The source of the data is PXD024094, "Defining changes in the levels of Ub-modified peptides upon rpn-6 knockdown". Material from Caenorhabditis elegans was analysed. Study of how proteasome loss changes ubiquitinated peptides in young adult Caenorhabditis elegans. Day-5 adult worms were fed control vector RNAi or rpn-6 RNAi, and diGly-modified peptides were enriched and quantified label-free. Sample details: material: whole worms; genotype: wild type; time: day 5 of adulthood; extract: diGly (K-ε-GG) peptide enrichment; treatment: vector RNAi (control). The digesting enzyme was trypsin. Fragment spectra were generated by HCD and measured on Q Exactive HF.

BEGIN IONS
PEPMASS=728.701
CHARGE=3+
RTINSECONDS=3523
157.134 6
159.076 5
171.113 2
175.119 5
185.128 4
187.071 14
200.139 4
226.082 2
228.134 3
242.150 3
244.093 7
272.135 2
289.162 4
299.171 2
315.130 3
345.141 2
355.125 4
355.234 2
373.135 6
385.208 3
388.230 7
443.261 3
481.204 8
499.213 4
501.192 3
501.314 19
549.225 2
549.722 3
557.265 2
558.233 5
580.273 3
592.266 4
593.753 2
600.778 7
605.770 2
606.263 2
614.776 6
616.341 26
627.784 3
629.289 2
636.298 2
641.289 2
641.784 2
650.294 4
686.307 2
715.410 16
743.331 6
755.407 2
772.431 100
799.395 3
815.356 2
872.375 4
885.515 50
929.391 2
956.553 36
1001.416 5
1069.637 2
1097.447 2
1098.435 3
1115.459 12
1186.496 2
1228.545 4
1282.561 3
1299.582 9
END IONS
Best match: GEGEQK(gg)EENIAIGVDLVNR
Confidence: 0.99
Monoisotopic mass: 2183.0818 Da
Matched intensity: 91%
Source protein: Caveolin-1 (cav-1, Q94051)
Measured neutral mass: 2183.081 Da
Explained peaks: 175.119 [y1 +R], 289.162 [y2 +N], 388.230 [y3 +V], 501.314 [y4 +L], 616.341 [y5 +D], 715.410 [y6 +V], 772.431 [y7 +G], 885.515 [y8 +I], 443.261 [y8 2+], 956.553 [y9 +A], 1069.637 [y10 +I], 187.071 [b2 +GE], 244.093 [b3 +G], 373.135 [b4 +E], 501.192 [b5 +Q], 743.331 [b6 +K(gg)], 872.375 [b7 +E], 1001.416 [b8 +E], 1115.459 [b9 +N], 558.233 [b9 2+], 1228.545 [b10 +I], 614.776 [b10 2+], 1299.582 [b11 +A], 650.294 [b11 2+], 272.135 [y2-NH3], 755.407 [y7-NH3], 226.082 [b3-H2O], 355.125 [b4-H2O], 1097.447 [b9-H2O], 1098.435 [b9-NH3], 549.225 [b9-H2O 2+], 549.722 [b9-NH3 2+], 605.770 [b10-H2O 2+], 606.263 [b10-NH3 2+], 1282.561 [b11-NH3], 641.289 [b11-H2O 2+], 641.784 [b11-NH3 2+], 159.076 [a2], 345.141 [a4], 157.134 [internal IA-CO], 171.113 [internal IG], 185.128 [internal IA], 200.139 [internal NI-CO], 228.134 [internal NI], 242.150 [internal AIG], 299.171 [internal NIA], 315.130 [internal GEQ], 355.234 [internal IAIG], 385.208 [internal IGVD], 557.265 [internal GEQK(gg)], 629.289 [internal EQK(gg)E]